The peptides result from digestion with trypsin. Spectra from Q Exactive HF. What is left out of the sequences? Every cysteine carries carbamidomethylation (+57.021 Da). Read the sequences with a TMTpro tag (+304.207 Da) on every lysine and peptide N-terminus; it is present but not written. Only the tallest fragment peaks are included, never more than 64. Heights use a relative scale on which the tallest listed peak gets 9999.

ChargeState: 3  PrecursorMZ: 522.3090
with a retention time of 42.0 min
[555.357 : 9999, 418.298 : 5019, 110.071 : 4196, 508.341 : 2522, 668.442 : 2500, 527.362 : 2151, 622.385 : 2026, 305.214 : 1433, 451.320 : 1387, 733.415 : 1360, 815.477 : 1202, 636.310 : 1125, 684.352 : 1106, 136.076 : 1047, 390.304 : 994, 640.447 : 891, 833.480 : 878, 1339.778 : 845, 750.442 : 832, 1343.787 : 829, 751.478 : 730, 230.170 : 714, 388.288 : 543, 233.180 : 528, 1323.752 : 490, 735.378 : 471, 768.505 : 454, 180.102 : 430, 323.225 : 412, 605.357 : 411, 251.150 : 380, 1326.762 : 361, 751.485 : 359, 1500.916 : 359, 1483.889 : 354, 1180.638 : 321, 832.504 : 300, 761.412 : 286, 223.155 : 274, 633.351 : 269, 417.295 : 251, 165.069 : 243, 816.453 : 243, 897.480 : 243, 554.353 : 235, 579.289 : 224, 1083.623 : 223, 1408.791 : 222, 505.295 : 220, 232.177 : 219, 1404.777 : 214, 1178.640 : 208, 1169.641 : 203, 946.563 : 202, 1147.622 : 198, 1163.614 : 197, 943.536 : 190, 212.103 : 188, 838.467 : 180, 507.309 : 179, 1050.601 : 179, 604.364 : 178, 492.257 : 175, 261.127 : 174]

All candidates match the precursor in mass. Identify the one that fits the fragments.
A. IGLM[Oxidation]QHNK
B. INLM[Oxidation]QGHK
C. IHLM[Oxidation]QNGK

Chosen: C (IHLM[Oxidation]QNGK). Matches among the b and y ions: 3 for A, 3 for B and 11 for C.

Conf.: 99%
Annotated peaks:
y1+ 451.320
y2+ 508.341
y3+ 622.385
y4+ 750.442
y5+ 897.480
y7+ 1147.622
b1+ 418.298
b2+ 555.357
b3+ 668.442
b4+ 815.477
b5+ 943.536
y3-NH3+ 605.357
y4-NH3+ 733.415
y5-CH4SO+ 833.480
y6-CH4SO+ 946.563
y7-CH4SO+ 1083.623
b4-CH4SO+ 751.478
b7-CH4SO+ 1050.601
a1+ 390.304
a2+ 527.362
a3+ 640.447
int HL-CO 223.155
int HL 251.150
int LM[Oxidation] 261.127
imm H 110.071
whole tag 305.214